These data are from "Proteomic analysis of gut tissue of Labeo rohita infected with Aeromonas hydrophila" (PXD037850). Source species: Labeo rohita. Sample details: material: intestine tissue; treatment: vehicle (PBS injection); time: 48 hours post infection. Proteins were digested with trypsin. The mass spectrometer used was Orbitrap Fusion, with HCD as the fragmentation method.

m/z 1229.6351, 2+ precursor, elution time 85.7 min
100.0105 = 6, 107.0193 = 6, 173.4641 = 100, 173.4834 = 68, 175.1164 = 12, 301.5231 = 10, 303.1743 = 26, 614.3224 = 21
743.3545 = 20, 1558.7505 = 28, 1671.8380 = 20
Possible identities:
#1 FNQNGLIISSVDIQSVEPVDQR [90%]
PTMs: none; Chemical formula: C106H172N30O37; Matched intensity: 40%; Cleavages seen: 6 of 21; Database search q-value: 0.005; Residues whose order the peaks leave open: F1-I7, S9-V16, P18-D20
Annotated peaks: 175.12 is y1, 303.17 is y2, 614.32 is y5, 743.35 is y6, 1558.75 is y14, 1671.84 is y15